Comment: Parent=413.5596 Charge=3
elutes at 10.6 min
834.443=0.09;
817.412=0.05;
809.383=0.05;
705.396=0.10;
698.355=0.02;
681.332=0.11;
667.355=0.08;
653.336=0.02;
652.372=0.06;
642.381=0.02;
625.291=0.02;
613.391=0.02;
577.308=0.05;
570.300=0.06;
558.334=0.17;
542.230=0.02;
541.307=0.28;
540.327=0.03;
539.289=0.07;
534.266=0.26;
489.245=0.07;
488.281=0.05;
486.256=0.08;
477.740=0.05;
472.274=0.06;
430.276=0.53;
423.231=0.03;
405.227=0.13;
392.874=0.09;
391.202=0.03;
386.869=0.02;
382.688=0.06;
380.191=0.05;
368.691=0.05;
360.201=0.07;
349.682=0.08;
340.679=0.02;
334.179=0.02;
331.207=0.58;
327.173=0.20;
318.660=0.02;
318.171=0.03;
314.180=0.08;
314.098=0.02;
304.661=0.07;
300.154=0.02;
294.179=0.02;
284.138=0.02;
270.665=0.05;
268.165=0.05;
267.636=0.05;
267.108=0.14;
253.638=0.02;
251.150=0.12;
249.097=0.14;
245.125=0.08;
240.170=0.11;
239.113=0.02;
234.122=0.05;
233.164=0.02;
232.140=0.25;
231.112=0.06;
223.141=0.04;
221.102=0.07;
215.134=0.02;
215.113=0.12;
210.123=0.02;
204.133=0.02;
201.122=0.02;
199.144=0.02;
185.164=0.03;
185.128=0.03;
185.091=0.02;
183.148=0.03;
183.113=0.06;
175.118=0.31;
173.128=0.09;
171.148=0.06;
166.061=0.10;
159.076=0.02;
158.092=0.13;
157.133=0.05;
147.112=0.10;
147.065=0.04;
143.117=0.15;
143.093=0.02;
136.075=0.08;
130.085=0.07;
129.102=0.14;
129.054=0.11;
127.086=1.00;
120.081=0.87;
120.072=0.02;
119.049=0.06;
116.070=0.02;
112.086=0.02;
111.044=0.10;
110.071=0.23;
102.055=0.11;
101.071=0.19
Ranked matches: {"[+57.0215]-PIHEFQVVGR": "75%", "something unlisted": "25%"}
Fragment annotation: a1 127.086, immonium F 120.081, y3 331.207, y4 430.276, y1 175.118, y5-NH3 541.307, b4 534.266, y2 232.140, immonium H 110.071, immonium Q 101.071, y5 558.334, internal HE-H2O 249.097, internal HE 267.108, b3 405.227, y1-NH3 158.092, y2-NH3 215.113, internal IH 251.150, a2 240.170, immonium E 102.055, b5 681.332, y6 705.396, y7 834.443, y3-NH3 314.180, y8^2 486.256, internal VV-CO 171.148, b4^2 267.636, b2 268.165, y8-NH3^2 477.740, y7-NH3 817.412, internal IHE 380.191, immonium R-NH3 112.086, internal HEFQ 542.230, a5 653.336, internal VV 199.144, internal HE-CO 239.113

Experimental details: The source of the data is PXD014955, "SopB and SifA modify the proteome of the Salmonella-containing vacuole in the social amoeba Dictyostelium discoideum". Species in the dataset: Dictyostelium discoideum and Salmonella enterica subsp. enterica serovar Typhimurium str. 14028S. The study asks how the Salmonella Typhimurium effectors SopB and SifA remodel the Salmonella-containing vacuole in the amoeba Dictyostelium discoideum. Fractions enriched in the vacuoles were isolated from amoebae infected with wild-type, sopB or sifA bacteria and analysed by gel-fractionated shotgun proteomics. Recorded for this sample: fraction: gel slice 6. The proteins were cleaved with trypsin. Setup: Q Exactive, HCD.